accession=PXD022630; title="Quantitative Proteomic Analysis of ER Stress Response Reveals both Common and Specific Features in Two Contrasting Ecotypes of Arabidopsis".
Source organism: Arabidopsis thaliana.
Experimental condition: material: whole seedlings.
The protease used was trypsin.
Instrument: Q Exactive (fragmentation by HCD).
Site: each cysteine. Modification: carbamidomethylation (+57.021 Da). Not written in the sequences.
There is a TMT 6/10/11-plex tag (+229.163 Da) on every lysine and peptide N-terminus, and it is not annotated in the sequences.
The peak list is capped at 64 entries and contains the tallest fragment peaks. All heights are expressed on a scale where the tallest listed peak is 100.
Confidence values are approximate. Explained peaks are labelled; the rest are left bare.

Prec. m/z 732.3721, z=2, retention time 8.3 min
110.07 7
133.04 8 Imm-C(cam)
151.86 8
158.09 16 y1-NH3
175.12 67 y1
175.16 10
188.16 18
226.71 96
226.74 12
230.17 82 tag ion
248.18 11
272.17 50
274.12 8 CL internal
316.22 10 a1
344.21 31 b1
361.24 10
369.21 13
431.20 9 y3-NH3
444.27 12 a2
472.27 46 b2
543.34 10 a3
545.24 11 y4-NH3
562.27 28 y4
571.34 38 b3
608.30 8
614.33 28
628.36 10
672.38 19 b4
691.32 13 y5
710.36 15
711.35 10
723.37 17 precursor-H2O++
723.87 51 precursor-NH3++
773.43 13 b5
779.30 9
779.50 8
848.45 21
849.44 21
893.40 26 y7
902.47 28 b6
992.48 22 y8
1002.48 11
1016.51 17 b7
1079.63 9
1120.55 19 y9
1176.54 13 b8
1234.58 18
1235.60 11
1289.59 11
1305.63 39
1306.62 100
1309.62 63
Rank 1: NQVTTENCLR, 0.99
Modified residues: only the fixed ones
Formula: C56[13C]4H103N18[15N]O21S
Precursor error: -7.1 ppm
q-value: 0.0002